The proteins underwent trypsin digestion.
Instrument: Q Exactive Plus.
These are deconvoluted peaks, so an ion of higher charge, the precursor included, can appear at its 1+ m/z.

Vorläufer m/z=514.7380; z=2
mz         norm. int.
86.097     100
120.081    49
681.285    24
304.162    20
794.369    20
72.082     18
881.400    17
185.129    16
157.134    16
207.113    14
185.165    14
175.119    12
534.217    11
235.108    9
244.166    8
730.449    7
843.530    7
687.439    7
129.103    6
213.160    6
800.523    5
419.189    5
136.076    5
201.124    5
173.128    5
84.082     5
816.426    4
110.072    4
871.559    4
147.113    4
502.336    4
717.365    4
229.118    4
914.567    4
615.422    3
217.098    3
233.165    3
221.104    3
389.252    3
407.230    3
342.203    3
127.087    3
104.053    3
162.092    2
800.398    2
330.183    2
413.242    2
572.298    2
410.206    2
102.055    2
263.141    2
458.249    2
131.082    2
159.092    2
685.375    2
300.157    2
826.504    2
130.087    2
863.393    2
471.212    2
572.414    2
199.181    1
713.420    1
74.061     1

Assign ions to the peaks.
Imm-L/I 86.097 | Imm-E 102.055 | Imm-F 120.081 | SL-28 internal 173.128 | y1 175.119 | SL internal 201.124 | a2 207.113 | b2-18 217.098 | b2 235.108 | y2 304.162 | b3-18 330.183 | y3 419.189 | y4 534.217 | y5 681.285 | y6 794.369 | y7-18 863.393 | y7 881.400

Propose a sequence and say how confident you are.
{"FSLFDDER": 0.99}

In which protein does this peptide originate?
RNA polymerase-associated protein RapA (rapA, A0A3R8Z3N8), residues 227 to 234.

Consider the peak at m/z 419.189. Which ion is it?
m/z: 419.189 | Ion: y3 | Description: the last 3 residues (DER), charge 1+